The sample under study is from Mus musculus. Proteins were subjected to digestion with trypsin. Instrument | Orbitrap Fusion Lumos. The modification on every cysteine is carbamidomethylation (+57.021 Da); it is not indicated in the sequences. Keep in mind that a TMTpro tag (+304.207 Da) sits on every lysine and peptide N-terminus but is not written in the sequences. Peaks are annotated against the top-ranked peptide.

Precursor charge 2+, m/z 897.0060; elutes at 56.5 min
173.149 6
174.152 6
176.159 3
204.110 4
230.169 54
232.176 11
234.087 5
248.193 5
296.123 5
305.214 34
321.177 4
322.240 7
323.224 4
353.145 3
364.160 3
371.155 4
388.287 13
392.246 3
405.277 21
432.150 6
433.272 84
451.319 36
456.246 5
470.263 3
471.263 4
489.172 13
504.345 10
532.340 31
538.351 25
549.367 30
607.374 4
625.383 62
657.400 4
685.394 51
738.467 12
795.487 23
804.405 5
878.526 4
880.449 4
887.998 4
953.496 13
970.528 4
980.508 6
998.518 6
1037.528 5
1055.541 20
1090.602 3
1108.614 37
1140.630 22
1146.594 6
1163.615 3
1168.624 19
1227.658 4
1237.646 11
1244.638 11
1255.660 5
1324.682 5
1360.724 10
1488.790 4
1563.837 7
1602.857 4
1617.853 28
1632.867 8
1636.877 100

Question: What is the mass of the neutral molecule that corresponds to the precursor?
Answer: From (m/z − 1.00728) × 2 we get 1791.997 Da.

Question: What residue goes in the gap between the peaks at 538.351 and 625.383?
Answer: Gap of 87.032 observed, consistent with residue mass 87.032 for serine (S).

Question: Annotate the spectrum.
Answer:
y1 451.319
y2 538.351
y3 625.383
y4 738.467
y5 795.487
y8 1108.614
y10 1360.724
b1 433.272
b2 532.340
b3 685.394
b6 998.518
b7 1055.541
b8 1168.624
b9 1255.660
y3-H2O 607.374
y6-H2O 878.526
y8-H2O 1090.602
y9-NH3 1244.638
b5-NH3 880.449
b6-H2O 980.508
b7-H2O 1037.528
b9-H2O 1237.646
b10-H2O 1324.682
a1 405.277
a2 504.345
a3 657.400
a6 970.528
a8 1140.630
a9 1227.658
prec-H2O^2+ 887.998
int PDTG 371.155
whole tag 305.214

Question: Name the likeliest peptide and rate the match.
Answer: QVH[Oxidation]PDTGISSK (90%)

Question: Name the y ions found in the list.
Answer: y1, y2, y3, y4, y5, y8 and y10.

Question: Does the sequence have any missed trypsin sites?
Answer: Count: 0.

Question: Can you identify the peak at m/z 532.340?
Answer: m/z 532.340 is due to b2, that is, the first 2 residues (QV), charge 1+.

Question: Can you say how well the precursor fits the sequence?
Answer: The calculated m/z is 897.0061, so the error is -0.1 ppm.